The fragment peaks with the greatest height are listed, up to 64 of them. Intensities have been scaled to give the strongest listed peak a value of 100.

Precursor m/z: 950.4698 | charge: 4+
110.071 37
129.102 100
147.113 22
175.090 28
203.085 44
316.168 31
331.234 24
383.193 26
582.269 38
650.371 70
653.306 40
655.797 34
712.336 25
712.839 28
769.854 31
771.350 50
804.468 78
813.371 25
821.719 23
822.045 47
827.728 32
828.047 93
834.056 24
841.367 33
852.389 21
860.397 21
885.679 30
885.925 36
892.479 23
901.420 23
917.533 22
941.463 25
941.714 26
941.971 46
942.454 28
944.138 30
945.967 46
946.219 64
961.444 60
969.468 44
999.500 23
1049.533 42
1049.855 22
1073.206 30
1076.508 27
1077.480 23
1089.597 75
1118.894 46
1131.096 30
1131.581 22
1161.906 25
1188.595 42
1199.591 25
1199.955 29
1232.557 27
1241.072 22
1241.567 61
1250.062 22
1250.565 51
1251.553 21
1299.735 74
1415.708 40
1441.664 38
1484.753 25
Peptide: MALEHAGMKPEDIDYVN[Deamidated]THGTSTPLGDICEIKAIK - likely, 75%; else MALEHAGMKPEDIDYVNTHGTSTPLGDICEIKAIK as its M+1 isotope - unlikely, 5%
Measured neutral mass: 3797.850 Da
What each peak is under the best match: 110.071 [immonium H], 129.102 [y1-H2O], 147.113 [y1], 175.090 [a2], 203.085 [b2], 316.168 [b3], 331.234 [y3], 383.193 [PLGD internal], 582.269 [b5], 650.371 [y12++], 653.306 [b6], 655.797 [b12++], 712.336 [b13++], 712.839 [b13++ iso1], 769.854 [b14++], 771.350 [b21+++], 804.468 [y7], 813.371 [a8], 834.056 [b23+++], 841.367 [b8], 917.533 [y8], 944.138 [y26+++], 945.967 [parent-H2O++++], 946.219 [parent-NH3++++], 961.444 [b27+++], 969.468 [b9], 1049.533 [y20++], 1073.206 [y30+++], 1077.480 [b19++], 1089.597 [y10], 1118.894 [y31+++], 1131.096 [y21++], 1161.906 [y32+++], 1188.595 [y22++], 1199.591 [y33+++], 1241.567 [b23-H2O++], 1250.565 [b23++], 1299.735 [y12], 1415.708 [y26++], 1441.664 [b27++]

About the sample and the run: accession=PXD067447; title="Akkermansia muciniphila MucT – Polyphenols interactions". This one is from Akkermansia muciniphila ATCC BAA-835. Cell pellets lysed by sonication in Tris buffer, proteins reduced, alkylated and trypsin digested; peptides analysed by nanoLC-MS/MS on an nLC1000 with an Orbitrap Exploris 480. The sample: strain: MucT (ATCC BAA-835); material: cells; medium: basal medium; treatment: vehicle control; time: 21 h. Proteolytic enzyme: trypsin. Mass spectrometer Orbitrap Exploris 480, fragmentation HCD.